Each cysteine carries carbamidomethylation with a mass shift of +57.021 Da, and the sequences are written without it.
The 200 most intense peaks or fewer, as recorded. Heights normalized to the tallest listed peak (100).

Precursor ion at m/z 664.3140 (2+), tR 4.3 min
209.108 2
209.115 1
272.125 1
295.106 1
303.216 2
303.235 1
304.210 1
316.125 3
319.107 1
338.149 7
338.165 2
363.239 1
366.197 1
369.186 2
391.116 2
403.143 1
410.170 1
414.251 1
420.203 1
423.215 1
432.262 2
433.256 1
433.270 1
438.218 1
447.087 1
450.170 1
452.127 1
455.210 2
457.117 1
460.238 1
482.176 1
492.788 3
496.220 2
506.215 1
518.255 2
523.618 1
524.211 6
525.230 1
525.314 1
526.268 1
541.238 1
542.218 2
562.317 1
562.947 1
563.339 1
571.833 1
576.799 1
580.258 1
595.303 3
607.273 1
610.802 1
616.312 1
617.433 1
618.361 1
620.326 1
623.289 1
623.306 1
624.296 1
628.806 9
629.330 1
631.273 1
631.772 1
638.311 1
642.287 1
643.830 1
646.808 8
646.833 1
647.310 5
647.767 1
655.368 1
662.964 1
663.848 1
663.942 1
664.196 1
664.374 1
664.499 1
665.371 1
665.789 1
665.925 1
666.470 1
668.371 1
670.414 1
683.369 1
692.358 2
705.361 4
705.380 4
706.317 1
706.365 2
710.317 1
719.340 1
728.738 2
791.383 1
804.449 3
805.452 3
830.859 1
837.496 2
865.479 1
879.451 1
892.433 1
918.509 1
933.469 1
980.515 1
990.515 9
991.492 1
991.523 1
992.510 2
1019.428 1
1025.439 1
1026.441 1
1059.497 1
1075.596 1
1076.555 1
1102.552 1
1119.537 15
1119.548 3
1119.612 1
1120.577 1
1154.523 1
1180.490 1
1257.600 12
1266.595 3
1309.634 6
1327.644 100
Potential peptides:
- AHEGEVSGEEKR - confident
Modified residues: none
Error: -2.2 ppm
Explained intensity: 50%
Order not fixed by the main ion series: G8-E9, K11-R12
Fragment assignments: 209.108: b2 | 303.216: y2 | 338.149: b3 | 414.251: y3-H2O | 432.262: y3 | 496.220: a5 | 524.211: b5 | 623.289: b6 | 628.806: y11 2+ | 705.361: y6 | 706.365: y6 M+1 | 710.317: b7 | 933.469: y8 | 1025.439: b10 | 1119.537: y10 | 1327.644: p

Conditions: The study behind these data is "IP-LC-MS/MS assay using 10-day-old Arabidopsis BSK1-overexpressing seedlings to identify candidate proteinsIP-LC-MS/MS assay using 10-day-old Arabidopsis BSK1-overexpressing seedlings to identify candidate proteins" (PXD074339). The analysed material came from Arabidopsis thaliana. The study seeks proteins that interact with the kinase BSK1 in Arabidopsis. Conditions of this sample: material: seedlings; time: 10 days; extract: anti-GFP immunoprecipitation. Enzyme: trypsin. Note that the data were acquired on timsTOF Pro with CID fragmentation.